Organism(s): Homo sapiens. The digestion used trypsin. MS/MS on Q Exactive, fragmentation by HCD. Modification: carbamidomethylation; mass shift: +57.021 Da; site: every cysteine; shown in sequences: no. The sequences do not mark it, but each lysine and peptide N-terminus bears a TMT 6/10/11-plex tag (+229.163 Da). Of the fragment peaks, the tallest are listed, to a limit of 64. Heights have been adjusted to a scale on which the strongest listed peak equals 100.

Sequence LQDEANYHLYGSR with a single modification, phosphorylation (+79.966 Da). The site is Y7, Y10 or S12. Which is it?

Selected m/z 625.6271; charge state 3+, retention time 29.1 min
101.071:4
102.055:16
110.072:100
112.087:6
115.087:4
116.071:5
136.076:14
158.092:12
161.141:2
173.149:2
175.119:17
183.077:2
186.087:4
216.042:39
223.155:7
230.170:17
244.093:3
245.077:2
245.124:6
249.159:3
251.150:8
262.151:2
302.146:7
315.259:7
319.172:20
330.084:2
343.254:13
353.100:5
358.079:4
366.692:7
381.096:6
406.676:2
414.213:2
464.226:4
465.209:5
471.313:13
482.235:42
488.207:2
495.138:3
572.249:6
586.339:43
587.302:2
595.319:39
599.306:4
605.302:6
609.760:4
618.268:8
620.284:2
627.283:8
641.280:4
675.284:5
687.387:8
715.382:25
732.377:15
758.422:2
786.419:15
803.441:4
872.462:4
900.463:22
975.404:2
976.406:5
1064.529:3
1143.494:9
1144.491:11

Y7 bears the modification, and the peptide is LQDEANY[+79.9663]HLYGSR. The evidence from y4 at 482.235, y5 at 595.319 and y6 at 732.377 fits Y7 and not Y10. y3 at 319.172, y4 at 482.235 and y5 at 595.319 will fit Y7 but will not fit S12.

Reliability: 99%
Ions assigned: imm Q = 101.071 | imm E = 102.055 | imm H = 110.072 | imm R-NH3 = 112.087 | imm Y = 136.076 | y1-NH3 = 158.092 | y1 = 175.119 | int(AN) = 186.087 | imm Y(ph) = 216.042 | int(HL-CO) = 223.155 | whole tag = 230.170 | int(QD) = 244.093 | int(DE) = 245.077 | y2-NH3 = 245.124 | int(HL) = 251.150 | y2 = 262.151 | y3-NH3 = 302.146 | a1 = 315.259 | y3 = 319.172 | int(NY[+79.9663]-CO) = 330.084 | b1 = 343.254 | int(Y[+79.9663]H-CO) = 353.100 | int(NY[+79.9663]) = 358.079 | y6^2+ = 366.692 | int(Y[+79.9663]H) = 381.096 | int(HLY) = 414.213 | y4-H2O = 464.226 | y4-NH3 = 465.209 | b2 = 471.313 | y4 = 482.235 | y7^2+ = 488.207 | int(NY[+79.9663]H) = 495.138 | b3 = 586.339 | y5 = 595.319 | a4 = 687.387 | b4 = 715.382 | y6 = 732.377 | a5 = 758.422 | b5 = 786.419 | a6 = 872.462 | b6 = 900.463 | y7 = 975.404 | b7 = 1143.494 | b7 isotope = 1144.491